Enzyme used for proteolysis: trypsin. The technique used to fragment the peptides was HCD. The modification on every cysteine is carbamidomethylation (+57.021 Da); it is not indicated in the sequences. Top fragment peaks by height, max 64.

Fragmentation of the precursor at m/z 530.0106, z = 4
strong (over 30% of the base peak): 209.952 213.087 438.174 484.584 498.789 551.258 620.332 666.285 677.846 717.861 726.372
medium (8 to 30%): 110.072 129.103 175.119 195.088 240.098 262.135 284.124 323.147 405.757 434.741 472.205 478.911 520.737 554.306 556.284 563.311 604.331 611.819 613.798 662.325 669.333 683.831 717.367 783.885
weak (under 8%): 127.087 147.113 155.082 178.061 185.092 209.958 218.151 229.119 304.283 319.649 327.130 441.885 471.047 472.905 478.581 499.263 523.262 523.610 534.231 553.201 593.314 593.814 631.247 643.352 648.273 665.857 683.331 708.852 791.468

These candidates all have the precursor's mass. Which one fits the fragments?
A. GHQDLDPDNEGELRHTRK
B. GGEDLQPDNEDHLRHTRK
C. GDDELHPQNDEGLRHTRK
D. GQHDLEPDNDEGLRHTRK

Candidate A, GHQDLDPDNEGELRHTRK. Matches among the b and y ions: 14 for A, 3 for B, 3 for C and 7 for D.

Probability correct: 99%
Fragment assignments: 726.372 = y12 2+, 666.285 = b6, 620.332 = y10 2+, 484.584 = y12 3+, 677.846 = y11 2+, 498.789 = y8 2+, 438.174 = b4, 551.258 = b5, 717.861 = y12-NH3 2+, 213.087 = DP internal, 195.088 = b2, 563.311 = y9 2+, 669.333 = y11-NH3 2+, 405.757 = y6 2+, 717.367 = y12-H2O 2+, 554.306 = y9-H2O 2+, 110.072 = imm H, 611.819 = y10-NH3 2+, 472.205 = QDLD internal, 323.147 = b3, 783.885 = y13 2+, 129.103 = y1-H2O, 185.092 = DP-CO internal, 648.273 = b6-H2O, 327.130 = PDN internal, 523.262 = a5, 534.231 = b5-NH3, 147.113 = y1, 229.119 = DL internal